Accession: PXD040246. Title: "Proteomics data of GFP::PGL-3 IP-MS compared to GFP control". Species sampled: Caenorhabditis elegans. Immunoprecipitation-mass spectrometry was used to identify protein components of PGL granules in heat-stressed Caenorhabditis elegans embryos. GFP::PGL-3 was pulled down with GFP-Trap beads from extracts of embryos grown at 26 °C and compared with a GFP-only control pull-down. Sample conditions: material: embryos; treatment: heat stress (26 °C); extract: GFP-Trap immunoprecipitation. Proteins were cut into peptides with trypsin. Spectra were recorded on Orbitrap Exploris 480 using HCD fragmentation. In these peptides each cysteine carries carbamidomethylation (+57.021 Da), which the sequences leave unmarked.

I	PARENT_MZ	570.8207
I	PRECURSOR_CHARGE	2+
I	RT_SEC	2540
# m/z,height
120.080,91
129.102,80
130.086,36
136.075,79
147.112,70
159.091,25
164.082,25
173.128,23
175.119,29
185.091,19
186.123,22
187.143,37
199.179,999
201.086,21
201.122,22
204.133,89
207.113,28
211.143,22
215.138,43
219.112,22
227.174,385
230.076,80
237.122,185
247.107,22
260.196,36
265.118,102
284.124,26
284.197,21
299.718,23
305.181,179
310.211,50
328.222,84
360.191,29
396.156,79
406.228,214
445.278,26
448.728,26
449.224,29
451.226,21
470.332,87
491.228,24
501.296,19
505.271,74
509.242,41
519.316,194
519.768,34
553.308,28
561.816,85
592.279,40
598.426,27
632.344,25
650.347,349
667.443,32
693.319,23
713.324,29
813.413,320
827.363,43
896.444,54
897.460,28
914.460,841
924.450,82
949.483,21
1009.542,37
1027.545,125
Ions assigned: {"y1+": 147.112, "y2+": 204.133, "y3+": 305.181, "y4+": 406.228, "y5+": 519.316, "y6+": 650.347, "y7+": 813.413, "y8+": 914.460, "y9+": 1027.545, "b2+": 227.174, "b3+": 328.222, "y1-H2O+": 129.102, "y1-NH3+": 130.086, "y2-H2O+": 186.123, "y5-H2O+": 501.296, "y6-H2O+": 632.344, "y8-H2O+": 896.444, "y8-H2O++": 448.728, "y8-NH3++": 449.224, "y9-H2O+": 1009.542, "y9-H2O++": 505.271, "b3-H2O+": 310.211, "a2+": 199.179, "precursor-H2O++": 561.816, "LT-CO internal": 187.143, "LT internal": 215.138, "TY-CO internal": 237.122, "TY-H2O internal": 247.107, "TY internal": 265.118, "TYM internal": 396.156, "LTYM internal": 509.242, "Y immonium": 136.075}
Putative peptide: LLTYMLTTGK
Conf.: 99%
PTMs: none; Formula: C52H89N11O15S; Matched intensity: 82%; Bonds covered: 9 of 9; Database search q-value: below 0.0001; Source protein: HTH OST-type domain-containing protein (lotr-1, A5Z2T6); Precursor neutral mass: 1139.627 Da; Order not shown by the fragments: none